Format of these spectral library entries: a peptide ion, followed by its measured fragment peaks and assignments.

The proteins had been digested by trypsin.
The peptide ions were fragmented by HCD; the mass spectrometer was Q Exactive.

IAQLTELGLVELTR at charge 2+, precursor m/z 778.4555
* 110.072, Intensität 97
* 120.081, Intensität 866
* 129.102, Intensität 184
* 136.076, Intensität 296
* 143.118, Intensität 180 int LG-CO
* 147.113, Intensität 110
* 155.082, Intensität 96
* 157.134, Intensität 252 a2
* 159.077, Intensität 105
* 159.092, Intensität 99
* 169.097, Intensität 117
* 169.134, Intensität 107
* 171.113, Intensität 136 int LG
* 171.149, Intensität 326
* 173.129, Intensität 97
* 175.119, Intensität 528 y1
* 183.113, Intensität 99
* 185.129, Intensität 346 b2
* 185.165, Intensität 106
* 191.118, Intensität 128
* 197.129, Intensität 172 int LT-H2O
* 199.144, Intensität 211
* 199.181, Intensität 96
* 200.103, Intensität 219 int AQ
* 201.124, Intensität 240 int VE-CO
* 214.155, Intensität 134 int QL-CO
* 215.139, Intensität 210 int LT
* 219.114, Intensität 121
* 228.135, Intensität 118
* 229.117, Intensität 112 int VE
* 242.150, Intensität 209 int QL
* 244.093, Intensität 94
* 254.151, Intensität 100
* 313.187, Intensität 786 b3
* 326.172, Intensität 137
* 389.251, Intensität 127 y3
* 397.208, Intensität 188
* 425.202, Intensität 198
* 426.274, Intensität 93 b4
* 518.294, Intensität 216 y4
* 524.272, Intensität 138
* 595.336, Intensität 157
* 607.363, Intensität 91
* 617.364, Intensität 231 y5
* 638.355, Intensität 119 b6-H2O
* 656.365, Intensität 113 b6
* 663.673, Intensität 102
* 664.000, Intensität 93
* 677.392, Intensität 177 y12-H2O²⁺
* 694.402, Intensität 195
* 730.452, Intensität 168 y6
* 787.467, Intensität 999 y7
* 835.478, Intensität 116
* 844.488, Intensität 130
* 893.906, Intensität 93
* 900.555, Intensität 460 y8
* 915.520, Intensität 106
* 916.517, Intensität 123
* 1014.490, Intensität 116
* 1015.602, Intensität 136
* 1029.597, Intensität 482 y9
* 1098.624, Intensität 103
* 1130.643, Intensität 878 y10
* 1243.727, Intensität 391 y11
Confidence: firm

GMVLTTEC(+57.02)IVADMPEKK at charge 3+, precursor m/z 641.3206
* 136.076, Intensität 233
* 143.118, Intensität 98
* 147.113, Intensität 195 y1
* 157.134, Intensität 106
* 161.075, Intensität 584 a2
* 173.129, Intensität 332
* 175.120, Intensität 279
* 183.150, Intensität 180
* 185.092, Intensität 206 int TT-H2O
* 185.165, Intensität 294 int VL-CO
* 187.144, Intensität 118 int LT-CO
* 189.070, Intensität 879 b2
* 197.129, Intensität 90 int LT-H2O
* 201.124, Intensität 432
* 203.103, Intensität 107 int TT
* 211.144, Intensität 132
* 213.160, Intensität 184 int VL
* 215.139, Intensität 213 int LT
* 219.150, Intensität 246
* 229.118, Intensität 102
* 243.116, Intensität 159
* 257.129, Intensität 103
* 260.197, Intensität 154
* 275.208, Intensität 171 y2
* 280.166, Intensität 199
* 288.138, Intensität 523 b3
* 298.177, Intensität 382
* 303.135, Intensität 166
* 330.166, Intensität 125
* 355.198, Intensität 173 int PEK
* 383.266, Intensität 177
* 411.261, Intensität 279
* 496.349, Intensität 110
* 501.304, Intensität 438 y4
* 524.347, Intensität 93
* 560.308, Intensität 106
* 585.332, Intensität 345
* 595.800, Intensität 116 y10²⁺
* 631.346, Intensität 157
* 632.347, Intensität 452 y5
* 633.359, Intensität 130
* 660.320, Intensität 158 y11²⁺
* 702.382, Intensität 116
* 704.332, Intensität 100
* 710.844, Intensität 256 y12²⁺
* 726.415, Intensität 112
* 747.371, Intensität 295 y6
* 759.400, Intensität 876
* 761.370, Intensität 565 y13²⁺
* 817.912, Intensität 405 y14²⁺
* 818.410, Intensität 999 y7
* 839.511, Intensität 112
* 867.446, Intensität 150 y15²⁺
* 872.486, Intensität 422
* 917.478, Intensität 649 y8
* 970.423, Intensität 103
* 978.452, Intensität 173
* 985.586, Intensität 95
* 1030.562, Intensität 244 y9
* 1036.583, Intensität 395
* 1072.603, Intensität 275
* 1081.630, Intensität 100
* 1190.594, Intensität 269 y10
* 1319.635, Intensität 113 y11
Confidence: firm